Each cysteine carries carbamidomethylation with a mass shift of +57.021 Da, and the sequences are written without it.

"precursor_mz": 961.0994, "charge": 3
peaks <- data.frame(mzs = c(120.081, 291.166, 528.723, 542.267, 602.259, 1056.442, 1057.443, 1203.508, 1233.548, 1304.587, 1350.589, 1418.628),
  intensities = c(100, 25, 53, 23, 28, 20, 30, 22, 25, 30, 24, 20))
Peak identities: 291.166 y3; 542.267 y5; 1233.548 y11; 1304.587 y12; 1418.628 y13; 1056.442 b10; 528.723 b10^2; 1203.508 b11; 602.259 b11^2; 1350.589 b12; 120.081 F immonium
Sequence: TM[+15.9949]EPHSASAQFFINASDNDFLNHSGK 0.90
Chemical formula: C124H181N35O43S; Theoretical neutral mass: 2880.2773 Da; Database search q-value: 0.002; Measured neutral mass: 2880.276 Da; Stretches of unproven order: T1-Q10, S16-L21, N22-H23, S24-K26

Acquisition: Metaproteomic analysis of biological traces recovered from historical garments to identify proteins from humans, microbes and other organisms. Thirteen textile samples were analysed. Digested with trypsin. Instrument used: Orbitrap Astral.